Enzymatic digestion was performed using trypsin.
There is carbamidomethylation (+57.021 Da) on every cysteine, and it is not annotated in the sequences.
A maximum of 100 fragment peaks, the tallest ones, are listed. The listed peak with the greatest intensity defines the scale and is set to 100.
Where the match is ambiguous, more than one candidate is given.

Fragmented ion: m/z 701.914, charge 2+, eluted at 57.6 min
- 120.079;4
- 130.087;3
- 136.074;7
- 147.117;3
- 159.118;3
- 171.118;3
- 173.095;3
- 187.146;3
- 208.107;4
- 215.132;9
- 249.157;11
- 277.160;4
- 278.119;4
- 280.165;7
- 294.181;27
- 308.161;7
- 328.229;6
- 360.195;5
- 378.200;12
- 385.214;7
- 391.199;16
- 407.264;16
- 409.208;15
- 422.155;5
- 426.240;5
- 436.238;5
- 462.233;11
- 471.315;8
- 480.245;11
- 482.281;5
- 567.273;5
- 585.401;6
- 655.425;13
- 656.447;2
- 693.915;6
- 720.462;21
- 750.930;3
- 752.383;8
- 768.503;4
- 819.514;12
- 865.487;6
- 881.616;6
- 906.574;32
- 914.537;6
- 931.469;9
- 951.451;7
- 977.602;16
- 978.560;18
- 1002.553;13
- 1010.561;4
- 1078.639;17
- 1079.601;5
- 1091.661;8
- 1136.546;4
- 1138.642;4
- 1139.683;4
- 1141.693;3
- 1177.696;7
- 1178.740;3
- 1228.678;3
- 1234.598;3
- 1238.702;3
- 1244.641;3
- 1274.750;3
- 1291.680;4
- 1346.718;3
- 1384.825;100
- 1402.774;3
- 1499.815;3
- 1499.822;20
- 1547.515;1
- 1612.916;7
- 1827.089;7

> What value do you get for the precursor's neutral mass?
Evaluating 2 × (m/z − 1.00728) gives 1401.813 Da.

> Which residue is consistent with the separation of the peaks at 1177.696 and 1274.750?
The distance between the peaks is 97.054, which fits the residue mass of proline (P), 97.053.

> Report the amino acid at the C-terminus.
Lysine (K).

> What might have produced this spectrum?
QPVTASVSLLIFK (99%)

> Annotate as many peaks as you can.
147.117 y_1 | 294.181 y_2 | 407.264 y_3 | 720.462 y_6 | 819.514 y_7 | 906.574 y_8 | 977.602 y_9 | 1078.639 y_10 | 1177.696 y_11 | 1274.750 y_12 | 426.240 b_4 | 130.087 y_1-NH3 | 277.160 y_2-NH3 | 208.107 b_2-H2O | 308.161 b_3-NH3 | 409.208 b_4-NH3 | 480.245 b_5-NH3 | 567.273 b_6-NH3 | 752.383 b_8-H2O | 865.487 b_9-H2O | 978.560 b_10-H2O | 1091.661 b_11-H2O | 1238.702 b_12-H2O | 120.079 imm(F)

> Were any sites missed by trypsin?
None.

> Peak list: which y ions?
y1, y2, y3, y6, y7, y8, y9, y10, y11 and y12.

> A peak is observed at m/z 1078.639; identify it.
For m/z 1078.639, the assignment is y_10: the last 10 residues (TASVSLLIFK), charge 1+.

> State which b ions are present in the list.
b4.